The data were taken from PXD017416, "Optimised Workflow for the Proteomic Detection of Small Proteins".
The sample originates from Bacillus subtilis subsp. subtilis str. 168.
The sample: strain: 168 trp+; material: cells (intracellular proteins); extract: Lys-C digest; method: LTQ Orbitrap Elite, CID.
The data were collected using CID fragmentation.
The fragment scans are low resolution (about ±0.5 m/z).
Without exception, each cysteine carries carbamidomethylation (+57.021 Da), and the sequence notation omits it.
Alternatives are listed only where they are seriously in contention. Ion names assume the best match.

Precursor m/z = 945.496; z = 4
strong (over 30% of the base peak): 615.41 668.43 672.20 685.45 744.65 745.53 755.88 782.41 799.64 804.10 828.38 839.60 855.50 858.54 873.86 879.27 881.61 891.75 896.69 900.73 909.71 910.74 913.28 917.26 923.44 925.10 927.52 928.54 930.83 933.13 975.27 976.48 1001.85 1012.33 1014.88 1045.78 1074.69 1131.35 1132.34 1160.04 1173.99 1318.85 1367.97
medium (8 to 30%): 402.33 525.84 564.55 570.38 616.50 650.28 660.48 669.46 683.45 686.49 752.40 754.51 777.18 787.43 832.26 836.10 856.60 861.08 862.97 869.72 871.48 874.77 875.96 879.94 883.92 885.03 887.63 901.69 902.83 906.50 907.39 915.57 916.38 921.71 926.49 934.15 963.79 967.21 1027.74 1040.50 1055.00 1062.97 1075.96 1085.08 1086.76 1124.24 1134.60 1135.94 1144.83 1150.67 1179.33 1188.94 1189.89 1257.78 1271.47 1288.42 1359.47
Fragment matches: 402.33 y4; 615.41 y6; 744.65 y7; 873.86 y8; 874.77 y8 13C; 976.48 b19^2+; 1014.88 b10; 1027.74 y10-H2O; 1045.78 y10; 1144.83 y11; 1189.89 b23^2+; 1367.97 b26^2+
Rank 1: LN[Deamidated]GGAM[Oxidation]RVPTPNVSLVDLVAELNQEVTAEEVNAALK
Certainty: unlikely, 20%
Lower-ranked matches: LNGGAM[Oxidation]RVPTPNVSLVDLVAELNQEVTAEEVNAALK picked at isotope +1 - unlikely, 5%
Neutral mass: 3777.955 Da